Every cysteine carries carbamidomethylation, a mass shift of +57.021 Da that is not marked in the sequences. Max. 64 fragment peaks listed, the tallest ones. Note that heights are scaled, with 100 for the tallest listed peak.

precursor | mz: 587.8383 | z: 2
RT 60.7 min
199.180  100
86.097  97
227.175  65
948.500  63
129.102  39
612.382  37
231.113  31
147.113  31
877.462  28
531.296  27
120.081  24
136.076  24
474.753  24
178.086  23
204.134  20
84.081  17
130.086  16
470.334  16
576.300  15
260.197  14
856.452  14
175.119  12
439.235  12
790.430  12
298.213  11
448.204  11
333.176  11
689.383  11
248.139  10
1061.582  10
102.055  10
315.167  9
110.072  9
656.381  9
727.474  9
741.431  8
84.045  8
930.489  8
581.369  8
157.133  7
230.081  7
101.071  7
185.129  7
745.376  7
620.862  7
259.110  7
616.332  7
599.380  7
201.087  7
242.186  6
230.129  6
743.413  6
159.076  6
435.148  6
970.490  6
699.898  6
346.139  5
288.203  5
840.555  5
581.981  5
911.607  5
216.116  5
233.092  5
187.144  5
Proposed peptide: ILASTLKDEGK, 0.99
Error: +1.3 ppm
Bond coverage: 10 of 10
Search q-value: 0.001
Organism: Mus musculus
Precursor neutral mass: 1173.662 Da
Peptide ends: one end was not made by the enzyme
Residues whose order the peaks leave open: none
Peak assignments: y1 147.11 | y2 204.13 | y3 333.18 | y4 448.20 | y5 576.30 | y6 689.38 | y7 790.43 | y8 877.46 | y8++ 439.24 | y9 948.50 | y9++ 474.75 | y10 1061.58 | y10++ 531.30 | b2 227.18 | b3 298.21 | b6 599.38 | b7 727.47 | y1-H2O 129.10 | y1-NH3 130.09 | y3-H2O 315.17 | y9-H2O 930.49 | b6-H2O 581.37 | a2 199.18 | int LA-CO 157.13 | int AS 159.08 | int LA 185.13 | int LK 242.19 | Imm-E-H2O 84.05 | Imm-K-NH3 84.08 | Imm-L/I 86.10 | Imm-E 102.06

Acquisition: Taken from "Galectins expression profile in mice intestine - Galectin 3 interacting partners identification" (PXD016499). Source species: Mus musculus. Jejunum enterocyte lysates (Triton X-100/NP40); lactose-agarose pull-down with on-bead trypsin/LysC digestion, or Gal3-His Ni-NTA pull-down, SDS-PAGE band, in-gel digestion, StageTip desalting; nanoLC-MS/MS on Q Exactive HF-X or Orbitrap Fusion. Sample conditions: strain: C57BL/6; material: jejunum enterocytes. The peptides come from proteins digested with trypsin. Fragmentation | HCD.